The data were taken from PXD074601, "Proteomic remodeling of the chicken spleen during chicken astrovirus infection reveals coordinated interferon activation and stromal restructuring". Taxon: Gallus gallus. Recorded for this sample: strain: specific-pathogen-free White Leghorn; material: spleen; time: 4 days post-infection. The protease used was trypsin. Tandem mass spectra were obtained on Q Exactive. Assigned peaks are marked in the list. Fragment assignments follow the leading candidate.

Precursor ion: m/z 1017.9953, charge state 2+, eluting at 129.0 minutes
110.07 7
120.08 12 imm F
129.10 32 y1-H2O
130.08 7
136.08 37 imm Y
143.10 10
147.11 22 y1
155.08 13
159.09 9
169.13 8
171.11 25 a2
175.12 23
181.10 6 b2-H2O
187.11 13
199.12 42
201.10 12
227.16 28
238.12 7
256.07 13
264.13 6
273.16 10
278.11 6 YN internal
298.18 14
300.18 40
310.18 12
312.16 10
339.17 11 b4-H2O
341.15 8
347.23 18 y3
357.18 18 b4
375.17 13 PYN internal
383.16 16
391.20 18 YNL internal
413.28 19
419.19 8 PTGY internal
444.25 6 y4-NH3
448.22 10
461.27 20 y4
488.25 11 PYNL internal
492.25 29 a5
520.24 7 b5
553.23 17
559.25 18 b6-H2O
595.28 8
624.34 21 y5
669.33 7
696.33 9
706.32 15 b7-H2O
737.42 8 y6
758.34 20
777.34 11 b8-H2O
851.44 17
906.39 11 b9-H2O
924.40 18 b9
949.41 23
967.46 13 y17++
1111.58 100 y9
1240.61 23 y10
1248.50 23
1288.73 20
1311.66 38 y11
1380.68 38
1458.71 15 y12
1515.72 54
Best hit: TPTGYGFAEPYNLYNSLK (confidence 0.99)
PTMs: none | Theoretical neutral mass: 2033.9735 Da | Explained intensity: 51% | Cleavages seen: 12 of 17 | Protein's organism: Gallus gallus | Measured neutral mass: 2033.976 Da | Stretches of unproven order: P2-G4, P10-N12, S16-L17